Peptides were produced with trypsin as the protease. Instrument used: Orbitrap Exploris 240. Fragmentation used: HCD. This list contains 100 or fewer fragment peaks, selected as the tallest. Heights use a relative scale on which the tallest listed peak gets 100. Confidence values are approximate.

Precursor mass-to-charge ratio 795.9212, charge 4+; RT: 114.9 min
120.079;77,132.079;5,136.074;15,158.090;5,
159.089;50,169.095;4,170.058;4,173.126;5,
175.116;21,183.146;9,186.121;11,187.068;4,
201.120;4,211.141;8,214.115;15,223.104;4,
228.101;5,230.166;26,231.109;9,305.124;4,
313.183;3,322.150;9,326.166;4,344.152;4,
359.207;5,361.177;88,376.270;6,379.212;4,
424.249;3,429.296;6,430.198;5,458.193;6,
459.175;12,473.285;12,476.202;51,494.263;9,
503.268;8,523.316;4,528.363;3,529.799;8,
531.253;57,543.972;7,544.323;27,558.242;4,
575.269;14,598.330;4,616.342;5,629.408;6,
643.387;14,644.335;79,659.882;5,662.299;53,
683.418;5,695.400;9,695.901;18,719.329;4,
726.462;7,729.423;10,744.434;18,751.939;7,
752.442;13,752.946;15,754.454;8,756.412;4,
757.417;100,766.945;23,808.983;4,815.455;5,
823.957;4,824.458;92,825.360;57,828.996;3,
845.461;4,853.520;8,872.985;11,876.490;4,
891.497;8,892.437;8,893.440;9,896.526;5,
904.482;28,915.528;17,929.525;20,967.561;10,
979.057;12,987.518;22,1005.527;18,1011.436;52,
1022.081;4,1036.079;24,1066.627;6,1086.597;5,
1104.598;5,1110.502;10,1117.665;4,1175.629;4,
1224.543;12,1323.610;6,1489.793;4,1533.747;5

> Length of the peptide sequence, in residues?
A total of 24 residues.

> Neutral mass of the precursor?
It is 3179.656 Da, since (m/z − 1.00728) × 4 gives that value.

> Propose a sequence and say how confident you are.
[+229.1629]-EGDLLFTVAK[+229.1629]DPIVNVWYSVN[+0.9840]GER
Chance of being right: 0.99

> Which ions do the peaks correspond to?
120.08 -> immonium F, 136.07 -> immonium Y, 158.09 -> y_1-NH3, 159.09 -> immonium W, 173.13 -> int. TV-CO, 175.12 -> y_1, 183.15 -> int. PI-CO, 186.12 -> int. VN-CO, 187.07 -> int. GE, 201.12 -> int. TV, 211.14 -> int. PI, 214.12 -> int. VN, 230.17 -> tag ion, 313.18 -> int. VNV, 326.17 -> int. DPI, 344.15 -> y_3-NH3, 359.21 -> b_1, 361.18 -> y_3, 424.25 -> int. PIVN, 429.30 -> int. AK[+229.1629], 458.19 -> y_4-H2O, 459.18 -> y_4-NH3, 473.29 -> int. K[+229.1629]D, 476.20 -> y_4, 523.32 -> int. PIVNV, 528.36 -> int. VAK[+229.1629], 531.25 -> b_3, 544.32 -> int. AK[+229.1629]D, 558.24 -> y_5-NH3, 575.27 -> y_5, 616.34 -> a_4, 629.41 -> int. TVAK[+229.1629], 643.39 -> int. VAK[+229.1629]D, 644.34 -> b_4, 662.30 -> y_6, 683.42 -> int. K[+229.1629]DPI, 729.42 -> a_5, 757.42 -> b_5, 766.95 -> b_10(2+), 815.46 -> b_11-H2O(2+), 824.46 -> b_11(2+), 825.36 -> y_7, 872.99 -> b_12(2+), 876.49 -> a_6, 904.48 -> b_6, 929.53 -> b_13(2+), 979.06 -> b_14(2+), 987.52 -> b_7-H2O, 1005.53 -> b_7, 1011.44 -> y_8, 1036.08 -> b_15(2+), 1104.60 -> b_8, 1110.50 -> y_9, 1175.63 -> b_9, 1224.54 -> y_10, 1323.61 -> y_11, 1533.75 -> y_13

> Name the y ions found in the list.
y1, y3, y4, y5, y6, y7, y8, y9, y10, y11 and y13.

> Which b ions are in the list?
b1, b3, b4, b5, b6, b7, b8, b9, b10, b11, b12, b13, b14 and b15.